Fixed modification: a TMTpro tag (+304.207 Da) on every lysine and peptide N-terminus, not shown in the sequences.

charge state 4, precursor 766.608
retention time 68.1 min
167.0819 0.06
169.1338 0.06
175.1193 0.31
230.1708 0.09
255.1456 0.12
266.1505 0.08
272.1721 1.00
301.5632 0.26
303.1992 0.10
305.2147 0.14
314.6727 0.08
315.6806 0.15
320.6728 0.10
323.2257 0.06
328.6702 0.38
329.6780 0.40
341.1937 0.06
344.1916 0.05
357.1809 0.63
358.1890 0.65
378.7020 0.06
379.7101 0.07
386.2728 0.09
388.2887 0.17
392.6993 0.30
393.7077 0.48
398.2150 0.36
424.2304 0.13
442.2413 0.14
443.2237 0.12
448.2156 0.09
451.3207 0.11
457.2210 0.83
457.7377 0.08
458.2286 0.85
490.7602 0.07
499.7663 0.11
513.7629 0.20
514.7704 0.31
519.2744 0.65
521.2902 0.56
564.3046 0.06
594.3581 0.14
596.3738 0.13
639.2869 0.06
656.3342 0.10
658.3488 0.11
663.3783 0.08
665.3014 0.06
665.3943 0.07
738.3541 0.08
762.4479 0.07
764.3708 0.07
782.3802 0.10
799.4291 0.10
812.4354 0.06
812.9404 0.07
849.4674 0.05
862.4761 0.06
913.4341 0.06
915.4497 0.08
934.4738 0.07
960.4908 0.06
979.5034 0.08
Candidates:
1) TDHGAEIVYKS(ph)PVVS(ph)GDTS(ph)PR, probability 50%
2) TDHGAEIVY(ph)KSPVVS(ph)GDTS(ph)PR, probability 30%
3) TDHGAEIVY(ph)KS(ph)PVVSGDTS(ph)PR, probability 10%
Same sequence; the site is what is uncertain.
Organism: Mus musculus | Observed mass: 3062.403 Da
Peak annotations for the leading candidate:
  175.1193 y1
  272.1721 y2
  521.2902 b2
  658.3488 b3
  329.6780 b3^2+
  358.1890 b4^2+
  393.7077 b5^2+
  915.4497 b6
  458.2286 b6^2+
  514.7704 b7^2+
  564.3046 b8^2+
  255.1456 y2-NH3
  341.1937 y3-H3PO4
  442.2413 y4-H3PO4
  320.6728 b3-H2O^2+
  596.3738 int. YK
  305.2147 whole tag

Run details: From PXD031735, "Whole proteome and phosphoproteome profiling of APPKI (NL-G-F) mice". Source organism: Mus musculus. Conditions of this sample: material: brain. Digest: trypsin. Mass spectrometer: Q Exactive HF. Fragmentation method: HCD.